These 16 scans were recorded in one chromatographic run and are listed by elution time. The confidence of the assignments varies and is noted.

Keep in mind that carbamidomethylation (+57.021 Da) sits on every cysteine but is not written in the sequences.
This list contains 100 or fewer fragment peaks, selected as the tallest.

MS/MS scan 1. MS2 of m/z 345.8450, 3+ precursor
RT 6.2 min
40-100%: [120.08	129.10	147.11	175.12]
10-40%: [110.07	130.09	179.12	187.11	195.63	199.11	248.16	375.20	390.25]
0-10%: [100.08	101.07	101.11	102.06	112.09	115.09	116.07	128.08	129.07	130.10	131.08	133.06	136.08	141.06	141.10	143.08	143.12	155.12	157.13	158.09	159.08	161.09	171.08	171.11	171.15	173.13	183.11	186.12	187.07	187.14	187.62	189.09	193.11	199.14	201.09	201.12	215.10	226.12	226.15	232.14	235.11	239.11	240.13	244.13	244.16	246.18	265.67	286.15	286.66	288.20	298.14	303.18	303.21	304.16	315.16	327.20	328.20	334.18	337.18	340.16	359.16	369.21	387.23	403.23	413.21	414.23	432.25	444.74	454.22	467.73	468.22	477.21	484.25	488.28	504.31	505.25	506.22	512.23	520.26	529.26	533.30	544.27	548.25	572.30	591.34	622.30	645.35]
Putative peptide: KNSM[Oxidation]AIAER
Estimated confidence: low, 60%
Other possibilities: none
Precursor neutral mass: 1034.513 Da
Assignments:
mz,ion
175.12,y1
304.16,y2
375.20,y3
488.28,y4
454.22,y8^2+
477.21,b4
239.11,b4^2+
548.25,b5
158.09,y1-17
286.15,y2-18
226.12,b2-17
413.21,b4-64
484.25,b5-64
101.11,a1
340.16,p-17^3+
102.06,imm E
112.09,imm R-17

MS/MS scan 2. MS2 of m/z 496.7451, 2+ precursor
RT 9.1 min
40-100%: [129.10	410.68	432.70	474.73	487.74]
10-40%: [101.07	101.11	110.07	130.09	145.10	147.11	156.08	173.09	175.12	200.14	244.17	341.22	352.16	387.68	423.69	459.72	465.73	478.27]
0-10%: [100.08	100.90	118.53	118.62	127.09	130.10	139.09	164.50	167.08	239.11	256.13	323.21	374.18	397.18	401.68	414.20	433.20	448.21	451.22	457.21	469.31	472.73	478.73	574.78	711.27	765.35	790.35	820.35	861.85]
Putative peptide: no confident match
Precursor neutral mass: 991.476 Da

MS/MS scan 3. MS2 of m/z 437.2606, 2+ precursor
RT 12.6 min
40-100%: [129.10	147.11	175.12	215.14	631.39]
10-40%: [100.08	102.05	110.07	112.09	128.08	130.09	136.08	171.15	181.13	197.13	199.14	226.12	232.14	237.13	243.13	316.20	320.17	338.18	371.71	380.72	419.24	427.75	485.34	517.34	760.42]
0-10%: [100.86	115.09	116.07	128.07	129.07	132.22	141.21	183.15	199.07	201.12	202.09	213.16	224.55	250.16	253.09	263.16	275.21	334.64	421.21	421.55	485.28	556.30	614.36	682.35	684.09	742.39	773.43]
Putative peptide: LENKKNK
Estimated confidence: fairly high, 85%
Other possibilities: none
PTMs: none
Precursor neutral mass: 872.507 Da
Order not fixed by the main ion series: K5-N6
Assignments:
mz,ion
147.11,y1
517.34,y4
631.39,y5
316.20,y5^2+
760.42,y6
380.72,y6^2+
243.13,b2
485.28,b4
129.10,y1-18
130.09,y1-17
614.36,y5-17
371.71,y6-18^2+
215.14,a2
102.05,imm E

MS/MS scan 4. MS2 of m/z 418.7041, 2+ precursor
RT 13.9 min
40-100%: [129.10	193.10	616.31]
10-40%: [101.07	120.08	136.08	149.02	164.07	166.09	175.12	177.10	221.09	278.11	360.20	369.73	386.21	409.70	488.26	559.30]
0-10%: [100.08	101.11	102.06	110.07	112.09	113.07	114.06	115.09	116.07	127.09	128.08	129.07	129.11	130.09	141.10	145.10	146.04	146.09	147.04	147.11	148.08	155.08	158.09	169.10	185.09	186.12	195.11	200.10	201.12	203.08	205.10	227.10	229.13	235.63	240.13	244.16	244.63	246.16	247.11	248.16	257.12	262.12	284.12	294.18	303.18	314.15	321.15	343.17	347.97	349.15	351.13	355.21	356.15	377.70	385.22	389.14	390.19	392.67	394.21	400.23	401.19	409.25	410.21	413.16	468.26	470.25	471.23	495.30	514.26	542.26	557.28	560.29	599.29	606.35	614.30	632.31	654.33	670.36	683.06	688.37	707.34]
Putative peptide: no peptide assigned
Precursor neutral mass: 835.394 Da

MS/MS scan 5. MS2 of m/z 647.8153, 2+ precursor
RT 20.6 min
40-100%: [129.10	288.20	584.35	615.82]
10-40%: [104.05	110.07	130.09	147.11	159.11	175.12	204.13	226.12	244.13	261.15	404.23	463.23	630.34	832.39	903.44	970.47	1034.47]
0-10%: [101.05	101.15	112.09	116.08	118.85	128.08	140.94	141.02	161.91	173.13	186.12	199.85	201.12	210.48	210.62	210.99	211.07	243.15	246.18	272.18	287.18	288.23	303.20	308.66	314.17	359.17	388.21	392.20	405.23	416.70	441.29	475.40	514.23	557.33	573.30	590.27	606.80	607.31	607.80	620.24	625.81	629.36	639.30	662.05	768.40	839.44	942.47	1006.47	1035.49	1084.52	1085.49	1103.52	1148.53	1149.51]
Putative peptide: RAQLM[Oxidation]TDAMNK
Estimated confidence: medium, 80%
Other possibilities: none
Precursor neutral mass: 1293.616 Da
Assignments:
mz,ion
147.11,y1
261.15,y2
392.20,y3
463.23,y4
308.66,b5^2+
832.39,b7
416.70,b7^2+
903.44,b8
1034.47,b9
1148.53,b10
129.10,y1-18
130.09,y1-17
243.15,y2-18
244.13,y2-17
768.40,b7-64
970.47,b9-64
1084.52,b10-64
615.82,p-64^2+
639.30,p-17^2+
104.05,imm M
112.09,imm R-17

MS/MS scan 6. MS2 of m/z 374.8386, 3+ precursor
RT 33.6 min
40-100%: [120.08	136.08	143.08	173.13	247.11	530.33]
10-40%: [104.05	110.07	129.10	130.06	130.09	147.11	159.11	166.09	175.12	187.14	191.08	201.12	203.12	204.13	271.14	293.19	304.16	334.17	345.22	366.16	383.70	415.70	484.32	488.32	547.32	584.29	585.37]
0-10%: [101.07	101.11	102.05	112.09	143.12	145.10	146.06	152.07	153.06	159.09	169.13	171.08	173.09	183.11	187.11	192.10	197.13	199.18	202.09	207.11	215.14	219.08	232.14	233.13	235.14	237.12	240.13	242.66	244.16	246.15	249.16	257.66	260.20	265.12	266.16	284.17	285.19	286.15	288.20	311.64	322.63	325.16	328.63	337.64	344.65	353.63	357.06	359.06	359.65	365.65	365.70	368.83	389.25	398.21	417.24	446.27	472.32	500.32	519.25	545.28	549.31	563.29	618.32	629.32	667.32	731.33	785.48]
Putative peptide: EYVM[Oxidation]WNHK
Estimated confidence: medium, 70%
Other possibilities: none
Precursor neutral mass: 1121.494 Da
Assignments:
mz,ion
147.11,y1
284.17,y2
398.21,y3
584.29,y4
731.33,y5
366.16,y5^2+
415.70,y6^2+
129.10,y1-18
130.09,y1-17
266.16,y2-18
667.32,y5-64
334.17,y5-64^2+
383.70,y6-64^2+
102.05,a1
265.12,a2
368.83,p-18^3+
101.11,imm K
104.05,imm M
110.07,imm H
136.08,imm Y
159.09,imm W

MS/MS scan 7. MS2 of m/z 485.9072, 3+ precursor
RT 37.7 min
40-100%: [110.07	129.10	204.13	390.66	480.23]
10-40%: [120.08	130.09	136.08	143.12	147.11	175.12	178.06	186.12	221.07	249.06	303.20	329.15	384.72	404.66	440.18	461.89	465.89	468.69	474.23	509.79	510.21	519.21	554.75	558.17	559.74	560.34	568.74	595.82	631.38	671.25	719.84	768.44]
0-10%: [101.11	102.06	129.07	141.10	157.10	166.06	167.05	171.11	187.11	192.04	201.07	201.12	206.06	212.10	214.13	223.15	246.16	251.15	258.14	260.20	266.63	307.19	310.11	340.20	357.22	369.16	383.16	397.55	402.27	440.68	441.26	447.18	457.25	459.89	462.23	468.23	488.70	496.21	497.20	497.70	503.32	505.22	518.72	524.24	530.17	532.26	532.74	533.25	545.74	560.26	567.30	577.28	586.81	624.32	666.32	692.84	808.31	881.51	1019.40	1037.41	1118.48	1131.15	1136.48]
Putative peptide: unknown
Precursor neutral mass: 1454.700 Da

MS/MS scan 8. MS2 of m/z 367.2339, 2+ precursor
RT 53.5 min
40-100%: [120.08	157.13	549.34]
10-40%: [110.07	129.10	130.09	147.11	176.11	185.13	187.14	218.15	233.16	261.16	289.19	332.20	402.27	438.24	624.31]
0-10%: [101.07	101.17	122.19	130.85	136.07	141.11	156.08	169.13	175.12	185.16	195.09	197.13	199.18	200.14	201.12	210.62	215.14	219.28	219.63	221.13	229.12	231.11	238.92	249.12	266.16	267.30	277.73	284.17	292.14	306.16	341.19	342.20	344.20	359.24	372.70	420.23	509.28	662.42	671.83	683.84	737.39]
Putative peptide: ALFLAAK
Estimated confidence: low, 50%
Other possibilities: AIFLAAK - low, 50%
The I/L forms fit the peaks equally well.
Precursor neutral mass: 732.453 Da
Assignments, assuming the first:
mz,ion
147.11,y1
218.15,y2
289.19,y3
402.27,y4
549.34,y5
662.42,y6
185.13,b2
332.20,b3
129.10,y1-18
130.09,y1-17
200.14,y2-18
201.12,y2-17
157.13,a2
233.16,int(LF-28)
261.16,int(LF)
120.08,imm F
Looks chimeric with: FTILDAPGHK (3+), giving b2 249.12, y2 284.17, y3 341.19, y4 438.24, y5 509.28, y6 624.31, y7 737.39

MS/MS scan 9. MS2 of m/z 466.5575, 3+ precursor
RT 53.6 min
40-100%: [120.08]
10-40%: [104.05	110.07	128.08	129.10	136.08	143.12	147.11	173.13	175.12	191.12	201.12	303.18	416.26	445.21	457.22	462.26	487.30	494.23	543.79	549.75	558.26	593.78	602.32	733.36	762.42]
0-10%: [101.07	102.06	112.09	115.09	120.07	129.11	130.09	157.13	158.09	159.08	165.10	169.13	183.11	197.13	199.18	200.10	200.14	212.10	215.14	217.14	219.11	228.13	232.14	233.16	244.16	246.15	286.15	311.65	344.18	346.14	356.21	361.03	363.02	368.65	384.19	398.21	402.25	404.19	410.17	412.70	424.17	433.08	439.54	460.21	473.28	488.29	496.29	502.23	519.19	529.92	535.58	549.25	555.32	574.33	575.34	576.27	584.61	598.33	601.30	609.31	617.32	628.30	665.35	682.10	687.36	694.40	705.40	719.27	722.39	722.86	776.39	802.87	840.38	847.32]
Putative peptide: no confident match
Precursor neutral mass: 1396.651 Da

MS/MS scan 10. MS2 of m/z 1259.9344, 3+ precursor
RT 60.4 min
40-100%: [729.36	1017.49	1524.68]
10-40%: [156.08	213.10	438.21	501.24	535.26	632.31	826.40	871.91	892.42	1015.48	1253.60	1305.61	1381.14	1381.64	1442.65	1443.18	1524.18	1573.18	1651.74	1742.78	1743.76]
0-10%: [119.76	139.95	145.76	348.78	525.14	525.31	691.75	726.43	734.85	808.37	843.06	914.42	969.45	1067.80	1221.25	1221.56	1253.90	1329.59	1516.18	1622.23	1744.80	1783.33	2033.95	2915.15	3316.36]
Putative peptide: unassigned
Precursor neutral mass: 3776.781 Da

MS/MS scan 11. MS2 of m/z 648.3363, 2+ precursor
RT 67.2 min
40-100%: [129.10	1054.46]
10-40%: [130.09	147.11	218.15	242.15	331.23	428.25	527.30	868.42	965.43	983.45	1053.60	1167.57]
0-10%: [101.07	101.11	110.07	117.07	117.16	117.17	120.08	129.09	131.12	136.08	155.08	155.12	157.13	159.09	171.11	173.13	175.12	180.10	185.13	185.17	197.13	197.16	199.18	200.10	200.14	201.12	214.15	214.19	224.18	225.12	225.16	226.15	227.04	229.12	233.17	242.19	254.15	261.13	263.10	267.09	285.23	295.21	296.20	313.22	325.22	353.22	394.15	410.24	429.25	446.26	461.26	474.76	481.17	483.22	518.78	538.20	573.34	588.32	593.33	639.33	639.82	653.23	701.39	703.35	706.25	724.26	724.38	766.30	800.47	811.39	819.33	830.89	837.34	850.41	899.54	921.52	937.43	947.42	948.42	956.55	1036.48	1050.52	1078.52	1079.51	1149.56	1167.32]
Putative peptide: EDNMYLAKLAK
Estimated confidence: low, 55%
Other possibilities: none
Precursor neutral mass: 1294.658 Da
Assignments:
mz,ion
147.11,y1
218.15,y2
331.23,y3
653.23,b5
766.30,b6
837.34,b7
965.43,b8
483.22,b8^2+
1078.52,b9
1149.56,b10
129.10,y1-18
130.09,y1-17
200.14,y2-18
201.12,y2-17
313.22,y3-18
819.33,b7-18
947.42,b8-18
948.42,b8-17
1050.52,a9
639.33,p-18^2+
639.82,p-17^2+
101.11,imm K
136.08,imm Y

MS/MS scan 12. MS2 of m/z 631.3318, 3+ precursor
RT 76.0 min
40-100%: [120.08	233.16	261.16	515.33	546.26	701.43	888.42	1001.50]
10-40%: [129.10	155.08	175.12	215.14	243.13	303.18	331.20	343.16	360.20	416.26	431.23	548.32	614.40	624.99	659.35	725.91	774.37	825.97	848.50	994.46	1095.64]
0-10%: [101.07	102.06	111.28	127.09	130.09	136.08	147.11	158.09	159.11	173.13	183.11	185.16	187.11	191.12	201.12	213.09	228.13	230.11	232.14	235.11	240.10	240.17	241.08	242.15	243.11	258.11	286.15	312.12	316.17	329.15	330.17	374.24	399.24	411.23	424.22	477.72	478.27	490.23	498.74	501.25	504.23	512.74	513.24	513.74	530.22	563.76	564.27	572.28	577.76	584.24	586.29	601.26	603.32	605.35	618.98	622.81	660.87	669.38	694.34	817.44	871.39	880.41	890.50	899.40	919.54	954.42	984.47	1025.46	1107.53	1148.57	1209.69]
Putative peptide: not identified
Precursor neutral mass: 1890.974 Da

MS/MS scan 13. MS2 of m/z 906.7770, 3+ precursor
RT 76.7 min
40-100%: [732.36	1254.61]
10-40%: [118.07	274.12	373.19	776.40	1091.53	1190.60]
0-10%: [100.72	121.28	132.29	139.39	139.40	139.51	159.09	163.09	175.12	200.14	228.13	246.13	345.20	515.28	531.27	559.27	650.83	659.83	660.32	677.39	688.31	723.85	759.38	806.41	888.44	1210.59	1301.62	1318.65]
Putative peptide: no peptide assigned
Precursor neutral mass: 2717.309 Da

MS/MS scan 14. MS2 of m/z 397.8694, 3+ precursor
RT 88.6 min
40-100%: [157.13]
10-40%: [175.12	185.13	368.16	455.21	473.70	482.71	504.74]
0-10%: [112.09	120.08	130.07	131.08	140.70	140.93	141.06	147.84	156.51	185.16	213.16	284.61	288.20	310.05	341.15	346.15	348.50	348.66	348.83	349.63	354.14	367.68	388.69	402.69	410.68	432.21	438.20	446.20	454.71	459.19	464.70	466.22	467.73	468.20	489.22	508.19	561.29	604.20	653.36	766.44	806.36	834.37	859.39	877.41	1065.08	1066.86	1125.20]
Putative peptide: unassigned
Precursor neutral mass: 1190.586 Da

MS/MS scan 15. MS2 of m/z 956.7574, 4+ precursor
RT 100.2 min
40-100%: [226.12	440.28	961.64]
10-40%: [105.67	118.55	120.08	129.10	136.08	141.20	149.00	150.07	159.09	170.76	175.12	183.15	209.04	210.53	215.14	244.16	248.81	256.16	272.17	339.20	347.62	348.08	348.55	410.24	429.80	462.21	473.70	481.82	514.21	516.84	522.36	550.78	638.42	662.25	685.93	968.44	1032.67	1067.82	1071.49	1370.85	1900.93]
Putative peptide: no confident match
Precursor neutral mass: 3823.000 Da

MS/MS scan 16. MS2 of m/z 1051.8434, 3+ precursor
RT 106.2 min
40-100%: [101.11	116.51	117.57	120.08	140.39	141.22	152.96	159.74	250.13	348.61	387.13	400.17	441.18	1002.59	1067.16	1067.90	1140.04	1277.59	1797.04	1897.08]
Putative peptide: no confident match
Precursor neutral mass: 3152.508 Da

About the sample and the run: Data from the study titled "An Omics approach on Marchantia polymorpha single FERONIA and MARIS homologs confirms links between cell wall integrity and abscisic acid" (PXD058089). The sample comes from Marchantia polymorpha. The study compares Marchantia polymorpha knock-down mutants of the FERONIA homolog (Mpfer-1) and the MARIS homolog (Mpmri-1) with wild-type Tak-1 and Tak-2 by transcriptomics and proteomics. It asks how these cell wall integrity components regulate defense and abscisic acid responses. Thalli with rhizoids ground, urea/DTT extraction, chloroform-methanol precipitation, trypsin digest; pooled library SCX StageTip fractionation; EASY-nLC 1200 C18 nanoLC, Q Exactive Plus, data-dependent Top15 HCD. Experimental condition: run type: fraction series; material: thallus with rhizoids; pooled conditions: Tak-1, Tak-2, Mpfer-1, Mpmri-1; extract: strong cation exchange fractionation; fraction: SCX fraction 8. Proteolysis was carried out with trypsin. Fragmentation: HCD; instrument: Q Exactive Plus.